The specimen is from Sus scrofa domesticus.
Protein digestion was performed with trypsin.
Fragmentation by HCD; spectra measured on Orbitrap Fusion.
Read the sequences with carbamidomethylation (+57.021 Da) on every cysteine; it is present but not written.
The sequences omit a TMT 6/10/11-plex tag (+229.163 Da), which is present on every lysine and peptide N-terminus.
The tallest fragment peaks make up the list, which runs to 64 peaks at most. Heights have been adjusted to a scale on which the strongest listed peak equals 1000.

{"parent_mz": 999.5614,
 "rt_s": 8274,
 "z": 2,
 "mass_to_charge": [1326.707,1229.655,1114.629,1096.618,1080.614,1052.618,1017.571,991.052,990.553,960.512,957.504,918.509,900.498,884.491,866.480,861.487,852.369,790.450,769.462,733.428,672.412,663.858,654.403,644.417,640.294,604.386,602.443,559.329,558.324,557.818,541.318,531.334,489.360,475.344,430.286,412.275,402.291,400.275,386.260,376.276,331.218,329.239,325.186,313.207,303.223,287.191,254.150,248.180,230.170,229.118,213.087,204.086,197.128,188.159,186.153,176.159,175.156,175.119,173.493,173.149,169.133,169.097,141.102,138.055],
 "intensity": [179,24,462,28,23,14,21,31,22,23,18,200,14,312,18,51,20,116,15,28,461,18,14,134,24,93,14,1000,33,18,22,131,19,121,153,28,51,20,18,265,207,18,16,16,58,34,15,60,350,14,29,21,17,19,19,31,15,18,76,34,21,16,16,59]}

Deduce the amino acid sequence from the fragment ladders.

Precursor m/z = 999.5614, charge = 2+, neutral mass = 1997.108 Da.

With water plus a proton (19.018) as the starting point, the y ladder from the C-terminus reads:
y1 376.276: +357.258 = K(+229.16)
y2 475.344: +99.068 = V
y3 604.386: +129.042 = E
y4 733.428: +129.042 = E
y5 790.450: +57.022 = G
y6 861.487: +71.037 = A
y7 918.509: +57.022 = G
y8 1017.571: +99.062 = V
y9 1114.629: +97.058 = P
y10 1229.655: +115.026 = D
y11 1326.707: +97.052 = P
What is left from the last y ion to MH+: 671.41 = a stretch of undetermined residues

b ions, from the N-terminus, starting at a proton (1.007):
b1 331.218: +330.211 = T with the terminal +229.16
b2 430.286: +99.068 = V
b3 559.329: +129.043 = E
b4 672.412: +113.083 = L/I
b5 769.462: +97.050 = P
b6 884.491: +115.029 = D
b8 1080.614: +196.123 = maybe P + V; order not shown

The assignment is TVEIPDPVGAGEEVK, and calculation gives its mass as 1997.109 Da. Caveat: nothing in these steps tells L from I.

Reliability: confident, 99%
Ion assignments: 169.133 internal-PV-CO | 197.128 internal-PV | 213.087 internal-PD | 229.118 internal-VE | 230.170 cleaved tag | 254.150 internal-PVG | 303.223 a1 | 325.186 internal-PVGA | 331.218 b1 | 376.276 y1 | 402.291 a2 | 412.275 b2-H2O | 430.286 b2 | 475.344 y2 | 531.334 a3 | 541.318 b3-H2O | 557.818 y9++ | 559.329 b3 | 604.386 y3 | 644.417 a4 | 654.403 b4-H2O | 663.858 y11++ | 672.412 b4 | 733.428 y4 | 769.462 b5 | 790.450 y5 | 861.487 y6 | 866.480 b6-H2O | 884.491 b6 | 900.498 y7-H2O | 918.509 y7 | 990.553 prec-H2O++ | 991.052 prec-NH3++ | 1017.571 y8 | 1052.618 a8 | 1080.614 b8 | 1096.618 y9-H2O | 1114.629 y9 | 1229.655 y10 | 1326.707 y11